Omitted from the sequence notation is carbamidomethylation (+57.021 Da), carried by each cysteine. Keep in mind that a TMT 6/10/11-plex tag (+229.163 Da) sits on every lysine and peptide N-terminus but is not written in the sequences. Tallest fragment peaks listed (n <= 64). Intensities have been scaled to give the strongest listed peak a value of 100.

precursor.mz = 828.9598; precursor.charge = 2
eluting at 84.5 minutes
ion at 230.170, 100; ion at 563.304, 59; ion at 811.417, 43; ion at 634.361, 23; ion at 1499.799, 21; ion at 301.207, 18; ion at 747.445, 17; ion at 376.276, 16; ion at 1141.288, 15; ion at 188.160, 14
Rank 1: AFDFTVLEEK
P(correct): 0.99
Next best: none close
PTMs: only the fixed ones; Molecular formula: C72[13C]8H123N13[15N]2O22; Intensity explained: 85%; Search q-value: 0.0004; From protein: Synaptonemal complex protein 3 (sycp3, Q1RLP7); Neutral mass: 1655.905 Da; Stretches of unproven order: F2-D3, F4-T5
Fragment assignments: cleaved tag = 230.170, b1 = 301.207, y1 = 376.276, b3 = 563.304, y3 = 634.361, y4 = 747.445, b5 = 811.417

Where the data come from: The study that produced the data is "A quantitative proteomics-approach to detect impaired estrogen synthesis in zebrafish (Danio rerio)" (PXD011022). Taxon: Danio rerio. The sample: material: testis; time: 21 days exposure. Digestion enzyme: trypsin. Instrument: Q Exactive.